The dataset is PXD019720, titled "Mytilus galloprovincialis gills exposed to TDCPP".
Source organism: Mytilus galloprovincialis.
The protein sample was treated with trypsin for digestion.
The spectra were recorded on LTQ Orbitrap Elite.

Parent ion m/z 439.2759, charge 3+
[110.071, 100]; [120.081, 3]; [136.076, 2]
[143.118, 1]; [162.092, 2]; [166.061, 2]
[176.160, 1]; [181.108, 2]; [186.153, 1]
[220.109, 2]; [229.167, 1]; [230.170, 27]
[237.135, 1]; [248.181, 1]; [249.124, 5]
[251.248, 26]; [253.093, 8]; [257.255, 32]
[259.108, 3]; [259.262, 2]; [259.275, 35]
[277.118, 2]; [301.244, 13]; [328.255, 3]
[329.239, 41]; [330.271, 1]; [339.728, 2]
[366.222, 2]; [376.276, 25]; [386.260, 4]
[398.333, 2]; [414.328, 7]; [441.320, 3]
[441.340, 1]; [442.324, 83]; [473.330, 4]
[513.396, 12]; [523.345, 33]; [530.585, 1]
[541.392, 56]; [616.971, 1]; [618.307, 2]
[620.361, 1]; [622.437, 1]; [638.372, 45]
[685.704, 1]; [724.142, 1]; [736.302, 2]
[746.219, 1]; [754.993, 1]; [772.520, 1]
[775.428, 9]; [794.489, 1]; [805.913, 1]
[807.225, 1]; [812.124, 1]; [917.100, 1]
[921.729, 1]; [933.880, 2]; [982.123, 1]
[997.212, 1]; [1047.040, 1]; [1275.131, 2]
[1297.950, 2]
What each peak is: 376.276: y1; 523.345: y2; 638.372: y3; 775.428: y4; 329.239: b1; 442.324: b2; 541.392: b3; 339.728: b4^2; 620.361: y3-H2O; 301.244: a1; 414.328: a2; 513.396: a3; 237.135: int(VH); 253.093: int(HD); 110.071: Imm-H; 120.081: Imm-F; 230.170: tag ion
Peptide: (+229.16)-VLVHDFK(+229.16) (near certain)
Modified residues: a TMT 6/10/11-plex tag on the N-terminus and a TMT 6/10/11-plex tag on K7; Theoretical neutral mass: 1314.8066 Da; Mass error: -0.5 ppm; Intensity explained: 73%; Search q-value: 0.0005; Measured neutral mass: 1314.806 Da